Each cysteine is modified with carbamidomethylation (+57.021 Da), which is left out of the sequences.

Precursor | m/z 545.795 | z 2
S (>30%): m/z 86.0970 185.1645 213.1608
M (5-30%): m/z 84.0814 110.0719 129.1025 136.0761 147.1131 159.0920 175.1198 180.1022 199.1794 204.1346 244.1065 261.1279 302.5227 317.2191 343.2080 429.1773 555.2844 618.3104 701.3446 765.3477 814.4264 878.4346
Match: VLLM[Oxidation]GEDIGK (99%)
Modified residues: oxidation on M4; Matched intensity: 63%; Bond coverage: 6 of 9; Observed mass: 1089.575 Da
Peak annotations:
84.0814  Imm-K-NH3
86.0970  Imm-L/I
129.1025  y1-H2O
147.1131  y1
185.1645  a2
204.1346  y2
213.1608  b2
261.1279  internal LM[Oxidation]
317.2191  y3
618.3104  y6
701.3446  y7-CH4SO
765.3477  y7
878.4346  y8

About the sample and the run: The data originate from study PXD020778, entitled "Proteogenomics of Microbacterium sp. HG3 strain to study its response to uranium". The origin of the sample is Microbacterium sp. Recorded for this sample: strain: HG3. The proteins were cleaved with trypsin. The data come from Q Exactive HF.